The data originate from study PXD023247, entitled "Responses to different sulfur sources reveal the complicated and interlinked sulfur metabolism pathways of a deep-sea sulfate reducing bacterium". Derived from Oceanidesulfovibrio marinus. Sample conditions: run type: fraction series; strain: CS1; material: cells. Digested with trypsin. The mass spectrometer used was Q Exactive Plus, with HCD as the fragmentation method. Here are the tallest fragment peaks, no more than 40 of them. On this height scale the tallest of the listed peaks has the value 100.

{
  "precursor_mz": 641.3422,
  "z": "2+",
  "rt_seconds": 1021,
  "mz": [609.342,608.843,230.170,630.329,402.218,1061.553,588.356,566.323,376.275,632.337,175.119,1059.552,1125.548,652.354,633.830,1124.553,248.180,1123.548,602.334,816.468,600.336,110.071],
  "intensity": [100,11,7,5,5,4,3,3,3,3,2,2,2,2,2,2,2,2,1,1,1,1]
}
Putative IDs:
1. (tmt)-GDLDM(ox)EK(tmt)	very likely, 90%
Modifications: a TMT 6/10/11-plex tag on the N-terminus, oxidation on M5 and a TMT 6/10/11-plex tag on K7; Elemental formula: C48[13C]8H94N10[15N]2O19S; Monoisotopic mass: 1280.6688 Da; Backbone bonds with an ion: 3 of 6; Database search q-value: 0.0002; Protein: 5-methyltetrahydropteroyltriglutamate--homocysteine methyltransferase (metE, A0ABX6NJU3); Location: 456-462
Assigned peaks:
230.170  tag ion
376.275  y1
402.218  b2
588.356  y3-CH4SO
602.334  a4
609.342  precursor-CH4SO++
630.329  b4
632.337  precursor-H2O++
652.354  y3
816.468  y5-CH4SO